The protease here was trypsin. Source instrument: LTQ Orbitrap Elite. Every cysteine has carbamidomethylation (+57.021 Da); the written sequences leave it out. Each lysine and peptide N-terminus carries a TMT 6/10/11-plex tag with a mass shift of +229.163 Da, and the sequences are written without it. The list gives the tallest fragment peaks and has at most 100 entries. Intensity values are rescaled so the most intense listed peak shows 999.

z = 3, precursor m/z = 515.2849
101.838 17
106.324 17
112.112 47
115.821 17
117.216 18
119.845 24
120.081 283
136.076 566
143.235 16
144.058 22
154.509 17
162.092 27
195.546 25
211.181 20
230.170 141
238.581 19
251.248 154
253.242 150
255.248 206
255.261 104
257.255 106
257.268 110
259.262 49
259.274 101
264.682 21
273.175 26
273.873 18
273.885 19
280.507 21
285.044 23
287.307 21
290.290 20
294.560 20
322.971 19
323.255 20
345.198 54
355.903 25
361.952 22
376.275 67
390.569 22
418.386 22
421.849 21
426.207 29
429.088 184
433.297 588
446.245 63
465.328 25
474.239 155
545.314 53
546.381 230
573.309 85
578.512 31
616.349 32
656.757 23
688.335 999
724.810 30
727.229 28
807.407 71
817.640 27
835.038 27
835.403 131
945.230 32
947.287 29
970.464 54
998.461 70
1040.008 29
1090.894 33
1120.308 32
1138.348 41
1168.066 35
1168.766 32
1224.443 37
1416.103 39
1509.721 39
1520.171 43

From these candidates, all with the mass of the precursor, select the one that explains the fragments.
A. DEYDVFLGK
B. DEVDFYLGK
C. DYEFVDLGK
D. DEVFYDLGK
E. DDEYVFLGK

Option B.

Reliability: 99%
Fragment ions: 120.08 immonium F, 136.08 immonium Y, 230.17 whole tag, 345.20 b1, 376.28 y1, 433.30 y2, 446.25 a2, 474.24 b2, 545.31 a3, 546.38 y3, 573.31 b3, 688.34 b4, 807.41 a5, 835.40 b5, 998.46 b6